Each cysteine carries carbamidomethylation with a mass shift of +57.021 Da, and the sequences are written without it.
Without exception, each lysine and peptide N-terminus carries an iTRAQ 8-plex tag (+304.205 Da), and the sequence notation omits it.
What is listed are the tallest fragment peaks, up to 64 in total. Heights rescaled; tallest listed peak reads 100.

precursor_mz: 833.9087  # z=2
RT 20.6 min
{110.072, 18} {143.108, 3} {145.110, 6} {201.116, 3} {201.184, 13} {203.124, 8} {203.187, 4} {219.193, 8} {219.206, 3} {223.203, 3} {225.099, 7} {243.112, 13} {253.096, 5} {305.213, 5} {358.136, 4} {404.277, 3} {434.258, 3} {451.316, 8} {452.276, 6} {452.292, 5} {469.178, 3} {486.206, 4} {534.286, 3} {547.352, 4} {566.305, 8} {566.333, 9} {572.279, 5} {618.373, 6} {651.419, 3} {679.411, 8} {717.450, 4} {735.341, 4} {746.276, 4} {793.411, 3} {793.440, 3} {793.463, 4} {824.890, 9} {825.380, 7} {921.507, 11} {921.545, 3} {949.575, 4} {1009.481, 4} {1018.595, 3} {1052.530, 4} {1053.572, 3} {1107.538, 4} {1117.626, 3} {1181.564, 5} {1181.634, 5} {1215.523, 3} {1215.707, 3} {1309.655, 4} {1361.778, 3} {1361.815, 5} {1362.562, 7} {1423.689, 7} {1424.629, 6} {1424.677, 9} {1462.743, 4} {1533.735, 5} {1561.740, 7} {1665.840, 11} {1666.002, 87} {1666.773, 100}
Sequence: FNLNQMEQDHS (99%)
Precursor mass error: +18.3 ppm
Explained intensity: 45%
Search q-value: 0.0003
Observed mass: 1665.803 Da
Order not fixed by the main ion series: E7-Q8
Fragment assignments: 243.112 y2; 358.136 y3; 746.276 y6; 1215.523 y10; 452.276 b1; 566.333 b2; 679.411 b3; 793.440 b4; 921.507 b5; 1052.530 b6; 1309.655 b8; 1424.677 b9; 1561.740 b10; 225.099 y2-18; 651.419 a3; 1533.735 a10; 824.890 precursor-18^2; 825.380 precursor-17^2; 1666.773 precursor; 110.072 imm(H); 305.213 cleaved tag

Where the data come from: Organism(s): Arachis hypogaea. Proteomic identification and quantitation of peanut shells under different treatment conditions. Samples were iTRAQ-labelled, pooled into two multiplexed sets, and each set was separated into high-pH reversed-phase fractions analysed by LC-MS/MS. Digested with trypsin. Run on TripleTOF 5600.